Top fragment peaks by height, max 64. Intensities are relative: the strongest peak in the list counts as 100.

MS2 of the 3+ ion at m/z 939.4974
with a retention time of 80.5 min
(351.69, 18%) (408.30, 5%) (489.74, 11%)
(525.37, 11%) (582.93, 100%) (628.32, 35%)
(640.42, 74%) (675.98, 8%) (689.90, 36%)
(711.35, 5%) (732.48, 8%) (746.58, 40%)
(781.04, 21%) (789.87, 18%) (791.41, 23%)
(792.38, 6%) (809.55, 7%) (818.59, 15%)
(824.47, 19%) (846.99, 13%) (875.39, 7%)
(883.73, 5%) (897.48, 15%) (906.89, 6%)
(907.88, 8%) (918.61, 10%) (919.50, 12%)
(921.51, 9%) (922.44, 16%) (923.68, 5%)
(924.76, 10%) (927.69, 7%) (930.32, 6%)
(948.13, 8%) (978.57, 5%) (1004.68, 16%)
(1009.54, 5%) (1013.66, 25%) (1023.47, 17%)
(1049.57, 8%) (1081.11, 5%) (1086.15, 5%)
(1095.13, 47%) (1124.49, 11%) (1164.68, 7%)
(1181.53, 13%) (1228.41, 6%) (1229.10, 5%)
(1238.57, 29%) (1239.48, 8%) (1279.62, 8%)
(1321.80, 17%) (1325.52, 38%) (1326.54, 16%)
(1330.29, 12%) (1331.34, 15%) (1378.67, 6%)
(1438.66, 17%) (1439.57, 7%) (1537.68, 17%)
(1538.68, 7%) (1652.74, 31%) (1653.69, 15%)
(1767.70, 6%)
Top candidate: [TMT6plex]-K[TMT6plex]DLYAN[Deamidated]N[Deamidated]VLSGGTTMYPGIADR (very high, 99%)
PTMs: a TMT 6/10/11-plex tag on the N-terminus, a TMT 6/10/11-plex tag on K1, deamidation on N6 and deamidation on N7
Error: +8.4 ppm
Explained intensity: 84%
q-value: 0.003
Observed mass: 2815.470 Da
Fragment ions: b2++ = 351.69 | b3++ = 408.30 | b4++ = 489.74 | b5++ = 525.37 | b6++ = 582.93 | y6 = 628.32 | b7++ = 640.42 | b8++ = 689.90 | b9++ = 746.58 | b10-H2O++ = 781.04 | b10++ = 789.87 | y7 = 791.41 | y7 isotope = 792.38 | b11-H2O++ = 809.55 | b11++ = 818.59 | b12++ = 846.99 | y17-H2O++ = 875.39 | b13++ = 897.48 | y8 = 922.44 | b14++ = 948.13 | b4 = 978.57 | b15-H2O++ = 1004.68 | b15++ = 1013.66 | y9 = 1023.47 | b5 = 1049.57 | b16-H2O++ = 1086.15 | b16++ = 1095.13 | y10 = 1124.49 | b6 = 1164.68 | y11 = 1181.53 | b19++ = 1229.10 | y12 = 1238.57 | y12 isotope = 1239.48 | b7 = 1279.62 | b21++ = 1321.80 | y13 = 1325.52 | y13 isotope = 1326.54 | b8 = 1378.67 | y14 = 1438.66 | y14 isotope = 1439.57 | y15 = 1537.68 | y15 isotope = 1538.68 | y16 = 1652.74 | y16 isotope = 1653.69 | y17 = 1767.70

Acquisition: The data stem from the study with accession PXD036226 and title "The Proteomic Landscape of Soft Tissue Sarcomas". The analysed material came from Homo sapiens. The sample: material: formalin-fixed paraffin-embedded tumour tissue; clinical group: soft tissue sarcoma; mixed: 10 sarcoma patient samples plus pooled reference; fraction: high-pH fraction 05. Digestion protease: trypsin. Data were collected with CID fragmentation on Orbitrap Fusion Lumos. Expect fragment mass errors of up to 0.5 m/z.